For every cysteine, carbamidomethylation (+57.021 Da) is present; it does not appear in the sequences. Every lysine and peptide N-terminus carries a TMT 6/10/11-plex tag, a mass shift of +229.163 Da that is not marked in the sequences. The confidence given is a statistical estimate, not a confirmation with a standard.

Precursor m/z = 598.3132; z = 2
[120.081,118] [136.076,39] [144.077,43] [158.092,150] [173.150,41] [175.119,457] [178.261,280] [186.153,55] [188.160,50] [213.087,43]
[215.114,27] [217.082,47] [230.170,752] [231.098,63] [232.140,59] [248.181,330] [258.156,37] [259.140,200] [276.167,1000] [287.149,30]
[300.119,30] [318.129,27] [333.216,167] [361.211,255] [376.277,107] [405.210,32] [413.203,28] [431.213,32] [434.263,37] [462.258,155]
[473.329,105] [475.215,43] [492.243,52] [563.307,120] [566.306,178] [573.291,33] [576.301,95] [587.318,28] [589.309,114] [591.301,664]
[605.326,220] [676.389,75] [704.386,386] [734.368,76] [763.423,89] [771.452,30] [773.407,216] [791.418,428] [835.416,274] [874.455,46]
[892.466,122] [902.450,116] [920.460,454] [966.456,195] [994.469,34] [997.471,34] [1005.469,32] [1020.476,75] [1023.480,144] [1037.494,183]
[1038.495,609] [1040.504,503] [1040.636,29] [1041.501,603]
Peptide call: MTELSETR (near certain, 99%)
Intensity explained: 63%
Bond coverage: 7 of 7
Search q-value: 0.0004
Matched peaks:
ion	m/z
y1-NH3	158.092
y1	175.119
TE-H2O internal	213.087
SE internal	217.082
whole tag	230.170
TE internal	231.098
y2-H2O	258.156
y2-NH3	259.140
y2	276.167
SET-H2O internal	300.119
SET internal	318.129
a1	333.216
b1	361.211
y3	405.210
TELS internal	431.213
a2	434.263
b2	462.258
y4-NH3	475.215
y4	492.243
a3	563.307
b3-H2O	573.291
y5-H2O	587.318
p-H2O^2	589.309
b3	591.301
y5	605.326
a4	676.389
b4	704.386
y6	734.368
a5	763.423
b5-H2O	773.407
b5	791.418
y7	835.416
a6	892.466
b6-H2O	902.450
b6	920.460

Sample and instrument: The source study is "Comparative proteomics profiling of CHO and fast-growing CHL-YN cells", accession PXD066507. The specimen is from Cricetulus griseus. RIPA lysis, DTT/iodoacetamide, SP3 cleanup, on-bead trypsin digestion, TMT10plex labelling, pooling, basic reversed-phase fractionation into 24 fractions; nanoLC C18 90 min gradient, Orbitrap Fusion Lumos, data-dependent top-15 HCD MS2. Experimental condition: tmt channels: CHO-K1-IgG cells, CHL-YN-IgG cells, lung tissue (triplicates); fraction: 23. Proteins were digested with trypsin. Fragmentation was carried out by HCD, with Orbitrap Fusion Lumos as the instrument.